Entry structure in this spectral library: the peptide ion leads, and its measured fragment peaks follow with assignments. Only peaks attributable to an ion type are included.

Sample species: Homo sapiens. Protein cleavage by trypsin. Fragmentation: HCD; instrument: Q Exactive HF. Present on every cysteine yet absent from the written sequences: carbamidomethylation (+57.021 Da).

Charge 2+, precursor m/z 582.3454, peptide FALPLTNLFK
120.081	787	imm(F)
129.102	222	y(1)-H2O
130.086	87	y(1)-NH3
147.113	209	y(1)
183.149	174	internal LP-CO
191.118	558	a(2)
197.129	39	internal LT-H2O
211.144	135	internal LP
215.140	43	internal LT
219.113	999	b(2)
294.181	77	y(2)
312.192	58	internal PLT
329.182	57	internal LTN
332.198	40	b(3)
407.746	42	y(7)-H2O(2+)
416.750	320	y(7)(2+)
426.235	135	internal PLTN
521.310	89	y(4)
539.319	212	internal PLTNL
622.356	185	y(5)
686.384	66	internal PLTNLF
735.440	165	y(6)
814.485	34	y(7)-H2O
815.472	42	y(7)-NH3
832.493	892	y(7)
945.580	80	y(8)
1016.616	51	y(9)
Estimated confidence: 99%